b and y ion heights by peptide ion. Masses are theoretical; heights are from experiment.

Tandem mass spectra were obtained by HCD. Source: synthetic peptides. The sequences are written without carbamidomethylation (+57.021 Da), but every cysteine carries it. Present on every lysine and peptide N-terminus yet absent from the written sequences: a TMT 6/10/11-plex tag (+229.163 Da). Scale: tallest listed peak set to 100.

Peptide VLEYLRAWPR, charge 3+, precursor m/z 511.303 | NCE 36
(175.119 m/z, 40) (y1)
(272.172 m/z, 27) (y2)
(329.239 m/z, 23) (b1)
(343.198 m/z, 2) (y5++)
(399.740 m/z, 6) (y6++)
(442.323 m/z, 31) (b2)
(458.251 m/z, 18) (y3)
(481.272 m/z, 65) (y7++)
(502.311 m/z, 30) (b6++)
(529.288 m/z, 52) (y4)
(537.829 m/z, 21) (b7++)
(545.793 m/z, 4) (y8++)
(571.365 m/z, 100) (b3)
(602.335 m/z, 27) (y9++)
(630.869 m/z, 49) (b8++)
(679.395 m/z, 16) (b9++)
(685.389 m/z, 1) (y5)
(734.429 m/z, 55) (b4)
(847.513 m/z, 11) (b5)
(1203.663 m/z, 2) (y9)

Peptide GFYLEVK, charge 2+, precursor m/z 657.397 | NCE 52
(287.192 m/z, 100) (b1)
(376.276 m/z, 28) (y1)
(434.260 m/z, 69) (b2)
(475.344 m/z, 8) (y2)
(597.323 m/z, 28) (b3)
(604.387 m/z, 3) (y3)
(710.407 m/z, 6) (b4)
(717.471 m/z, 1) (y4)
(839.450 m/z, 2) (b5)

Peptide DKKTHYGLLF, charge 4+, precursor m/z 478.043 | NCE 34
(166.086 m/z, 15) (y1)
(279.170 m/z, 4) (y2)
(345.197 m/z, 1) (b1)
(387.592 m/z, 4) (b4+++)
(433.278 m/z, 38) (b5+++)
(487.632 m/z, 14) (b6+++)
(506.640 m/z, 100) (b7+++)
(544.334 m/z, 45) (b8+++)
(582.029 m/z, 4) (b9+++)
(649.413 m/z, 2) (b5++)
(759.456 m/z, 3) (b7++)
(815.998 m/z, 1) (b8++)